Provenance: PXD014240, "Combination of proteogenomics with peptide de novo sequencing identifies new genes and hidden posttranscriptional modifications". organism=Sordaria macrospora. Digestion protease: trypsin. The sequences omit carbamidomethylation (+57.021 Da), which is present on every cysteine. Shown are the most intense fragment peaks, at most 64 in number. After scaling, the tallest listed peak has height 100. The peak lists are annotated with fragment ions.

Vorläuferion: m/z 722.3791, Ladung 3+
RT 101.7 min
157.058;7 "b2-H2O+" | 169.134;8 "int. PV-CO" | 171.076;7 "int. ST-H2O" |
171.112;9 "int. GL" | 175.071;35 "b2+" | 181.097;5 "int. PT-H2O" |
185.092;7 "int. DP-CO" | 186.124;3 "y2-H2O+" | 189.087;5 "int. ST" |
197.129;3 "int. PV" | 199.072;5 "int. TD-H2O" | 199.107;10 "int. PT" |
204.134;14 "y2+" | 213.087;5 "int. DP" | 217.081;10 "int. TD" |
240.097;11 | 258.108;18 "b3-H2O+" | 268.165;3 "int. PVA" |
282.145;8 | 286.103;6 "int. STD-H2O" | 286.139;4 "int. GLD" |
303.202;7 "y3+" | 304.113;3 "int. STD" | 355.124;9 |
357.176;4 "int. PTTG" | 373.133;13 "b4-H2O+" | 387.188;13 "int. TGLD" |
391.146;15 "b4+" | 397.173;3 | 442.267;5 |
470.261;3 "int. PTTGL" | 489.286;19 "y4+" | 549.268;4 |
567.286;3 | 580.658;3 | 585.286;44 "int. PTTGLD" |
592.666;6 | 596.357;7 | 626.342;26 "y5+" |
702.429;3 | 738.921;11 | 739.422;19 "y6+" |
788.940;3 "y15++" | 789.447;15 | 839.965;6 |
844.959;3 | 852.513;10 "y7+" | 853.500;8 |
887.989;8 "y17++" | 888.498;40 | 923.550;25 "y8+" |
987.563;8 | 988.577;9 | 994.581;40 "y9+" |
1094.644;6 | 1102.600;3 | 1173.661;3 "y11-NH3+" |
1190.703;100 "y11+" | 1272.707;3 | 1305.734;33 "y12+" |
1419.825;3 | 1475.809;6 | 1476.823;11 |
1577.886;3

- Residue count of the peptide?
  21 residues in total.

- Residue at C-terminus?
  Lysine (K)

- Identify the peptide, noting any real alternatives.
  1. SSTDPTTGLDPVAALLHWVGK (confident, 99%)

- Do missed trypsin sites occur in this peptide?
  No, none.